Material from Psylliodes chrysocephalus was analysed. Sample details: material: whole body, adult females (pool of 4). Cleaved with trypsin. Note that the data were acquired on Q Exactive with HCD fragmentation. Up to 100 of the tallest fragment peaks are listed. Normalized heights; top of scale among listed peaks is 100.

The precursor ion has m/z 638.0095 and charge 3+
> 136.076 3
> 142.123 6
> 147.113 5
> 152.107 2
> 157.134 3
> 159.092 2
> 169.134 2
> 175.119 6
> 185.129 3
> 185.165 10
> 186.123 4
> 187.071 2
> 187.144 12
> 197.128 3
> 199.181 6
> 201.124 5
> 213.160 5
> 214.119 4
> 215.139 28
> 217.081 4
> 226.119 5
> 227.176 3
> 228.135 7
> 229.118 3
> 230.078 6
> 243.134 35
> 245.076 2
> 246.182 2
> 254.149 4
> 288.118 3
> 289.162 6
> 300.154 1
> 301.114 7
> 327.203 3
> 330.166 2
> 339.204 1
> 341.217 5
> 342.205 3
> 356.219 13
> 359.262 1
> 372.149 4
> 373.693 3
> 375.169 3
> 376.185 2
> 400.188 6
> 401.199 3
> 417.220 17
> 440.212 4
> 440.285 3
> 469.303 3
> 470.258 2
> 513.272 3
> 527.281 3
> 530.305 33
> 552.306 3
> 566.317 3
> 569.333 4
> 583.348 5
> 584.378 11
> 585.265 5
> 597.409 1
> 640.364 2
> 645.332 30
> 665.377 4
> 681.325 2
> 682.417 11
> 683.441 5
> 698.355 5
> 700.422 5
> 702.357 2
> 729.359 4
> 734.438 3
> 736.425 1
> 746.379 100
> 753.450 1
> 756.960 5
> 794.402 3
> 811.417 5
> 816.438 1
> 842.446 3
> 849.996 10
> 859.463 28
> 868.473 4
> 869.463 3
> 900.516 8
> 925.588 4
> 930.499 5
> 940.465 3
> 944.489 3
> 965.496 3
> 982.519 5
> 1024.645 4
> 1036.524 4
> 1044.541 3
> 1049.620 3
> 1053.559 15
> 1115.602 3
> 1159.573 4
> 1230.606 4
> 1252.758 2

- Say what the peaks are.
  {"175.119": "y1 +R", "289.162": "y2 +N", "417.220": "y3 +Q", "530.305": "y4 +I", "645.332": "y5 +D", "746.379": "y6 +T", "373.693": "y6 2+", "859.463": "y7 +I", "930.499": "y8 +A", "1044.541": "y9 +N", "1159.573": "y10 +D", "1230.606": "y11 +A", "243.134": "b2 +LE", "356.219": "b3 +I", "469.303": "b4 +L", "583.348": "b5 +N", "682.417": "b6 +V", "753.450": "b7 +A", "868.473": "b8 +D", "982.519": "b9 +N", "1053.559": "b10 +A", "729.359": "y6-NH3", "566.317": "b5-NH3", "736.425": "b7-NH3", "965.496": "b9-NH3", "1036.524": "b10-NH3", "215.139": "a2", "157.134": "int(AI-CO)", "185.129": "int(AI)", "186.123": "int(NV-CO)", "187.071": "int(AD)", "199.181": "int(IL-CO)", "201.124": "int(DI-CO)", "214.119": "int(NV)", "217.081": "int(TD)", "227.176": "int(IL)", "228.135": "int(LN)", "229.118": "int(DI)", "230.078": "int(DN)", "301.114": "int(ADN)", "327.203": "int(LNV)", "330.166": "int(ITD)", "341.217": "int(ILN)", "372.149": "int(ADNA)", "440.285": "int(ILNV)", "470.258": "int(EILN)"}

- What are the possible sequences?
  LEILNVADNAITDIQNR, probability 0.99